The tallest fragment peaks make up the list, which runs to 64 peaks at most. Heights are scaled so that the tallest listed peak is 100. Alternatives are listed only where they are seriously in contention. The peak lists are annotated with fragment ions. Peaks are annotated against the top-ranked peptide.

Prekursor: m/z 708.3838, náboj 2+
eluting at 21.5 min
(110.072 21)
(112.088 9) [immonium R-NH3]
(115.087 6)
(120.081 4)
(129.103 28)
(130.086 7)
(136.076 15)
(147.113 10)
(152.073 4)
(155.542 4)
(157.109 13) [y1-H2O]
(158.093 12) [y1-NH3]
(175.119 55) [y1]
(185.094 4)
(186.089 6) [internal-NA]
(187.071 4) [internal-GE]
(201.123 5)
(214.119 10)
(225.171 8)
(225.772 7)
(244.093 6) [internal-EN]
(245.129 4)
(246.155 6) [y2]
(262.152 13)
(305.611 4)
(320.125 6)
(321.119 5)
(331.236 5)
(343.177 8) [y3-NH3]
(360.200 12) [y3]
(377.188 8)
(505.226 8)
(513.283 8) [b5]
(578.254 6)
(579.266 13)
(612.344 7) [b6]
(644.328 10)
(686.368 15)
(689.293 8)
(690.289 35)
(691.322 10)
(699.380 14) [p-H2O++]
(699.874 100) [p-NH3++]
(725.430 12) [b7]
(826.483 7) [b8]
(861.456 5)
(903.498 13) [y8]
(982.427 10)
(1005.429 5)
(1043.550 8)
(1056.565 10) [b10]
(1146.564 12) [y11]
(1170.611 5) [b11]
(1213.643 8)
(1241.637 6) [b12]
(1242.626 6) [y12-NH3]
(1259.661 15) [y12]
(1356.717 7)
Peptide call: RLGGEVLTTENAR
ID confidence: 99%
Modified residues: none; Formula: C58H102N20O21; Theoretical neutral mass: 1414.7528 Da; Share of listed intensity explained: 52%; Bond coverage: 9 of 12; Precursor neutral mass: 1414.753 Da

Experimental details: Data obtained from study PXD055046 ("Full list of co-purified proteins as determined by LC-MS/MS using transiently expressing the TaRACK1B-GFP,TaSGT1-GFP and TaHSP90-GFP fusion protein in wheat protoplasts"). Sample: Triticum aestivum. Sample details: material: protoplasts; genotype: transient expression of TaSGT1-GFP; treatment: bait TaSGT1-GFP; time: 16 h after transfection; extract: immunoprecipitation eluate. The protease used was trypsin. MS2 fragmentation method: HCD.